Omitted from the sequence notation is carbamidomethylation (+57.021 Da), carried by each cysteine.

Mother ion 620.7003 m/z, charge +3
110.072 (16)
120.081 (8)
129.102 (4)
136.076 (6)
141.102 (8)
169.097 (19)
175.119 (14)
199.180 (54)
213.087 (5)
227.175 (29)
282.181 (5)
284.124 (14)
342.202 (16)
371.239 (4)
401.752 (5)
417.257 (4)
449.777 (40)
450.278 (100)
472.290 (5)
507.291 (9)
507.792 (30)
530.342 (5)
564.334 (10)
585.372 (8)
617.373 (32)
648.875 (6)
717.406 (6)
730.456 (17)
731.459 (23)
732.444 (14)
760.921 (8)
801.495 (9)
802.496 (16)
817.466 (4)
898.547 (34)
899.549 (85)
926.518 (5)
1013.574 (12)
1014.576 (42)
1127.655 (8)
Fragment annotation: 110.072 (immonium H), 120.081 (immonium F), 175.119 (y1), 199.180 (a2), 227.175 (b2), 371.239 (y3), 472.290 (y4), 585.372 (y5), 648.875 (y12(2+)), 717.406 (y13(2+)), 732.444 (y6), 760.921 (y14(2+)), 817.466 (y15(2+)), 926.518 (y8)
Ranked matches:
#1 LLISHGLSLGHFLTPVR, 0.99
Elemental formula: C87H142N24O21 | Error: +0.5 ppm | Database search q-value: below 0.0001 | Source protein: Transient receptor potential cation channel subfamily M member 4 (Trpm4, Q7TN37) | Taxon: Mus musculus | Neutral mass: 1859.079 Da | Order not shown by the fragments: G6-L9, G10-H11, P15-V16

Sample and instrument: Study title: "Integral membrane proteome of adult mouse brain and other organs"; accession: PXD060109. The sample originates from Mus musculus. The sample: genotype: wild type; material: intestine; extract: integral membrane fraction (carbonate-extracted); time: adult. Digest: trypsin.